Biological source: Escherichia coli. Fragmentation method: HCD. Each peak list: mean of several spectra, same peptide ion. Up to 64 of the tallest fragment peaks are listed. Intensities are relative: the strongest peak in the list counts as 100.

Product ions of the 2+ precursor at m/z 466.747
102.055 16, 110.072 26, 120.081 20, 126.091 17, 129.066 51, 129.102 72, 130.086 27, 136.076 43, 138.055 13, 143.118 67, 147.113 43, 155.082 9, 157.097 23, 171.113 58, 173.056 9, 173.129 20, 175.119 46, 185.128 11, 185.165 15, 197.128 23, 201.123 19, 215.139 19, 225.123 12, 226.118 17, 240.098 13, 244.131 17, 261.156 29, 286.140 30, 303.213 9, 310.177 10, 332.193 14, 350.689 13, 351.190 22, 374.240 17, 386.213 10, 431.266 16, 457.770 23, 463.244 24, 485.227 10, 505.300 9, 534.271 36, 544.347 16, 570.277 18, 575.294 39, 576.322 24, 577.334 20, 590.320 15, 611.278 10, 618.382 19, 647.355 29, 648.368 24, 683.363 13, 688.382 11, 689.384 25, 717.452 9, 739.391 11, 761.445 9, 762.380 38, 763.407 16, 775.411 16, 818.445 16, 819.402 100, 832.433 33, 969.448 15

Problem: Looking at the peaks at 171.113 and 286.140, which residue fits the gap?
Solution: The gap comes to 115.027. The residue that fits is aspartate (D), residue mass 115.027.

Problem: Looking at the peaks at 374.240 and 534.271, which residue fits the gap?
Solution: Observed difference: 160.031. Matching residue: cysteine (C) with carbamidomethylation. Residue mass: 160.031.

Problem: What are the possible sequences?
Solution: LGDIC[+57.0215]NLK
Estimated confidence: 0.98

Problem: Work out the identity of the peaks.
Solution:
* 147.113 = y1
* 374.240 = y3
* 534.271 = y4
* 647.355 = y5
* 762.380 = y6
* 819.402 = y7
* 171.113 = b2
* 286.140 = b3
* 129.102 = y1-18
* 130.086 = y1-17
* 143.118 = a2
* 648.368 = y5 13C

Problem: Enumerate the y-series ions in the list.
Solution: y1, y3, y4, y5, y6 and y7.

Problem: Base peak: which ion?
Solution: You are looking at y7 at m/z 819.402, which corresponds to the last 7 residues (GDICNLK), charge 1+.

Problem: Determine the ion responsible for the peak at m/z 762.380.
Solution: The ion observed at m/z 762.380 is y6. It represents the last 6 residues (DICNLK), charge 1+.